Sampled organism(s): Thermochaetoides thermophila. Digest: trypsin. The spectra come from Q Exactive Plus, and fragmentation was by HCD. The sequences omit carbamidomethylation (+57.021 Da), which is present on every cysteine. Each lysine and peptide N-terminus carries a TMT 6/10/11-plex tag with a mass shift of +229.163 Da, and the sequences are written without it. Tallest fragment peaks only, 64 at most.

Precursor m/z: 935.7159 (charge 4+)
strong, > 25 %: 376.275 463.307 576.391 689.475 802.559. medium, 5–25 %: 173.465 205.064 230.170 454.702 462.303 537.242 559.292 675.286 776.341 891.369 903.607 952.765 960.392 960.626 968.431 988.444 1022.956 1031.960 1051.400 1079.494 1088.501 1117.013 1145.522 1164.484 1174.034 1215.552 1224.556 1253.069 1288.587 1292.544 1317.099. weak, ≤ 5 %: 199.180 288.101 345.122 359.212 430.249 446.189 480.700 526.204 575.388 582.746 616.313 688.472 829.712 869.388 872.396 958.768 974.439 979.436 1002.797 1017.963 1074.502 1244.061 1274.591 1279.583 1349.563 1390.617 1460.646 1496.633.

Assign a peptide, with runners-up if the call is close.
EAEGCDCLQGFQITHSLGGGTGAGM[Oxidation]GTLLISK - 0.99

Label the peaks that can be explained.
376.28 is y1 | 463.31 is y2 | 576.39 is y3 | 689.48 is y4 | 802.56 is y5 | 903.61 is y6 | 960.63 is y7 | 359.21 is b1 | 430.25 is b2 | 559.29 is b3 | 616.31 is b4 | 776.34 is b5 | 891.37 is b6 | 1051.40 is b7 | 1164.48 is b8 | 1292.54 is b9 | 1349.56 is b10 | 1496.63 is b11 | 988.44 is b15^2+ | 1031.96 is b16^2+ | 1088.50 is b17^2+ | 1117.01 is b18^2+ | 1145.52 is b19^2+ | 1174.03 is b20^2+ | 1224.56 is b21^2+ | 1253.07 is b22^2+ | 1288.59 is b23^2+ | 1317.10 is b24^2+ | 1390.62 is b25^2+ | 979.44 is b15-H2O^2+ | 1022.96 is b16-H2O^2+ | 1079.49 is b17-H2O^2+ | 1215.55 is b21-H2O^2+ | 1244.06 is b22-H2O^2+ | 1279.58 is b23-H2O^2+ | 1460.65 is b27-H2O^2+ | 205.06 is int(GM[Oxidation]) | 230.17 is intact tag

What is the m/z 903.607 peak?
The peak at m/z 903.607 is assigned to y6, which represents the last 6 residues (TLLISK), charge 1+.

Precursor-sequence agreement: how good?
The expected m/z is 935.7178, making the error -2.0 ppm.

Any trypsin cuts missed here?
None were missed.

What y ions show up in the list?
y1, y2, y3, y4, y5, y6 and y7.